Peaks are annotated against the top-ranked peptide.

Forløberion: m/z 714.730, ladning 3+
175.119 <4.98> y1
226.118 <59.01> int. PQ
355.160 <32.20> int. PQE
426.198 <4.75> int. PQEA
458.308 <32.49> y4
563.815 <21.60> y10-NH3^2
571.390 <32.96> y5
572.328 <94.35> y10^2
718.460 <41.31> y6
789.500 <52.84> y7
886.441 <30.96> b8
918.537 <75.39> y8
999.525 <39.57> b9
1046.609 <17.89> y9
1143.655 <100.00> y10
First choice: MKQVGNVEIPQEAFLAVLR
Conf.: confident, 99%
Formula: C96H160N26O27S; Intensity explained: 100%; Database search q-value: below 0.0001; Precursor neutral mass: 2141.168 Da; Order taken from the database: M1-E8, A16-L18

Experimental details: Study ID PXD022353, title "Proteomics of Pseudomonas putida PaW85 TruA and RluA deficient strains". Sample from Pseudomonas putida KT2440. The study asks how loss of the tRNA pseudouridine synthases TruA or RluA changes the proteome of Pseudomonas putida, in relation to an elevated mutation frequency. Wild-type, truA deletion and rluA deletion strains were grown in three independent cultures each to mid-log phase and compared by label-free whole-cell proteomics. Sample conditions: strain: PaW85 (KT2440 isogenic); material: whole cells; genotype: rluA deletion; medium: M9 glucose + casamino acids; time: mid-log phase. Proteins were digested with trypsin. Mass spectrometer used: LTQ Orbitrap XL.